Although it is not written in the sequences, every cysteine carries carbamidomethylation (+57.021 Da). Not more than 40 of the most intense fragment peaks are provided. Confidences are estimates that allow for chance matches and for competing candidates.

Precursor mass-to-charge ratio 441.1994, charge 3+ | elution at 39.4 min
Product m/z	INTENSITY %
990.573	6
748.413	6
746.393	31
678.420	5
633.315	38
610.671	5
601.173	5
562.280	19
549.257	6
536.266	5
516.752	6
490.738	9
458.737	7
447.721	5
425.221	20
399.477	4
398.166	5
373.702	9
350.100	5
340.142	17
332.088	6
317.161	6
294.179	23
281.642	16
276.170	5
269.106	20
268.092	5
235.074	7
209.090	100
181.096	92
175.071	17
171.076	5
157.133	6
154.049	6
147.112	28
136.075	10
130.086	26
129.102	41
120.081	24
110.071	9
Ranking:
- EPDSM[+15.9949]LAHMFK (confidence 0.99)
Modifications: oxidation on M5 | Formula: C57H88N14O18S2 | Error: -5.9 ppm | Bonds covered: 7 of 10 | Protein match: BTB/POZ domain-containing protein KCTD9 (KCTD9, Q7L273) | Location: 111-121 | Observed mass: 1320.576 Da | Order taken from the database: E1-D3, S4-M5
What each peak is:
147.112: y1
294.179: y2
425.221: y3
562.280: y4
281.642: y4(2+)
633.315: y5
317.161: y5(2+)
746.393: y6
373.702: y6(2+)
490.738: y8(2+)
129.102: y1-18
130.086: y1-17
276.170: y2-18
458.737: y8-64(2+)
209.090: b2-18
235.074: internal-SM[+15.9949]
269.106: internal-HM
332.088: internal-DSM[+15.9949]-18
340.142: internal-AHM
350.100: internal-DSM[+15.9949]
110.071: imm H
120.081: imm F

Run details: Source species: Homo sapiens. The proteins were cleaved with trypsin. Dissociation method: HCD.